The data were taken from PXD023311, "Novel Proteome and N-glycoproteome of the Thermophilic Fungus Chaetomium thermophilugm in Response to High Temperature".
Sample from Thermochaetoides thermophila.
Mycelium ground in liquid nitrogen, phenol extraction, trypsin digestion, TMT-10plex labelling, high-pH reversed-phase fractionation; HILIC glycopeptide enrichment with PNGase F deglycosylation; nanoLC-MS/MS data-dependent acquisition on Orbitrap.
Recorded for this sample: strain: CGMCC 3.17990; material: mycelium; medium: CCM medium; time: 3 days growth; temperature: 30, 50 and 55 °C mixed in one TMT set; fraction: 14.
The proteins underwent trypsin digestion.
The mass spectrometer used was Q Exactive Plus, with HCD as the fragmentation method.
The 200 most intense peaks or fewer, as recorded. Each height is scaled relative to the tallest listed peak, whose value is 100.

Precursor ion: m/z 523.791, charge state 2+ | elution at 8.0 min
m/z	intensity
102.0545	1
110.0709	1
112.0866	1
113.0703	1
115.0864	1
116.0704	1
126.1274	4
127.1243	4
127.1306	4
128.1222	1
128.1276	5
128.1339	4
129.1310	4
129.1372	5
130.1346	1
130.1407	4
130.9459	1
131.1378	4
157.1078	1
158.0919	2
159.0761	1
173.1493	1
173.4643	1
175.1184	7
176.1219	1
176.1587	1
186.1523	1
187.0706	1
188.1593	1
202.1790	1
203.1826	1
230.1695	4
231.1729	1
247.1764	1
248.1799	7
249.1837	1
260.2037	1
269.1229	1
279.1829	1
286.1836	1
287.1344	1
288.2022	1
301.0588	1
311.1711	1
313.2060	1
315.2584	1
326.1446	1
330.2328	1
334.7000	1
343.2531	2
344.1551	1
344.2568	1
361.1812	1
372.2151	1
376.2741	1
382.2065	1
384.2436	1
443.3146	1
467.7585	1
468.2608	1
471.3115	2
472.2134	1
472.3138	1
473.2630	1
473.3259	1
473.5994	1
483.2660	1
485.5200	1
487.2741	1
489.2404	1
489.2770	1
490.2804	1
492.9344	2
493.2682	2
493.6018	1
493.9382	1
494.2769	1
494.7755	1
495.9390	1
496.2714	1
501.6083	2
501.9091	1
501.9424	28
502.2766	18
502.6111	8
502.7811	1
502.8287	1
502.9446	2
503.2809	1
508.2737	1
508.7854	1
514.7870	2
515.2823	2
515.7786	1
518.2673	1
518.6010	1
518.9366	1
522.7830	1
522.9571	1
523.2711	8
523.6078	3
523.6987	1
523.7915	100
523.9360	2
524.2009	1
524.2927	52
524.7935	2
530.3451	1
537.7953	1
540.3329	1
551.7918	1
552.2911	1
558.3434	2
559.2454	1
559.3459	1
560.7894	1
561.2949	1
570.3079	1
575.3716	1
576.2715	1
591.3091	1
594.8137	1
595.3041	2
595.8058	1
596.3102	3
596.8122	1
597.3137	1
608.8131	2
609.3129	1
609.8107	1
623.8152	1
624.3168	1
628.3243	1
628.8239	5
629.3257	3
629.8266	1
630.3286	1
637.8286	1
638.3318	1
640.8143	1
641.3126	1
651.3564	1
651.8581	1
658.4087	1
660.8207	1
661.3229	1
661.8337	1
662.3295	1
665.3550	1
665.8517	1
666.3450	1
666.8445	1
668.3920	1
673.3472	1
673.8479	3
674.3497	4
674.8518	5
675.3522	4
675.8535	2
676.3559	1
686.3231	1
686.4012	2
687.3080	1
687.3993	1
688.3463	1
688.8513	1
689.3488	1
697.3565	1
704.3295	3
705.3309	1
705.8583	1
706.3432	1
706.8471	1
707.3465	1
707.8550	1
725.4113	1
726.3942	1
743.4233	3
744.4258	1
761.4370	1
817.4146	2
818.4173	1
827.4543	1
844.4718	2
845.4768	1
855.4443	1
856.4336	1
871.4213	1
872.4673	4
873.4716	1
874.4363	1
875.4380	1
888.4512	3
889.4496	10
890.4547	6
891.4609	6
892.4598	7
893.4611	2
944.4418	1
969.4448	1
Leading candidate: [+229.1629]-LQSQGER
Reliability: firm, 99%
Competing matches: none close
Mods: a TMT 6/10/11-plex tag on the N-terminus
Formula: C40[13C]4H76N13[15N]O15
Calculated monoisotopic mass: 1045.5719 Da
Cleavages seen: 6 of 6
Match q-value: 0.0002
Protein's organism: Chaetomium thermophilum
Peaks accounted for: 102.0545 imm. E, 112.0866 imm. R-NH3, 126.1274 tag reporter, 127.1243 tag reporter, 127.1306 tag reporter, 128.1222 tag reporter, 128.1276 tag reporter, 128.1339 tag reporter, 129.1310 tag reporter, 129.1372 tag reporter, 130.1346 tag reporter, 130.1407 tag reporter, 131.1378 tag reporter, 157.1078 y1-H2O, 158.0919 y1-NH3, 175.1184 y1, 176.1219 y1 isotope, 230.1695 whole tag, 231.1729 whole tag isotope, 287.1344 y2-NH3, 315.2584 a1, 343.2531 b1, 344.1551 y3-NH3, 344.2568 b1 isotope, 361.1812 y3, 443.3146 a2, 471.3115 b2, 472.2134 y4-NH3, 472.3138 b2 isotope, 489.2404 y4, 514.7870 parent-H2O^2, 515.2823 parent-NH3^2, 523.7915 parent^2, 524.2927 parent^2 isotope, 524.7935 parent^2 2nd isotope, 530.3451 a3, 540.3329 b3-H2O, 558.3434 b3, 559.2454 y5-NH3, 559.3459 b3 isotope, 576.2715 y5, 658.4087 a4, 668.3920 b4-H2O, 686.3231 y6-H2O, 686.4012 b4, 687.3080 y6-NH3, 687.3993 b4 isotope, 704.3295 y6, 705.3309 y6 isotope, 725.4113 b5-H2O, 726.3942 b5-NH3, 743.4233 b5, 744.4258 b5 isotope, 844.4718 a6, 845.4768 a6 isotope, 855.4443 b6-NH3, 872.4673 b6, 873.4716 b6 isotope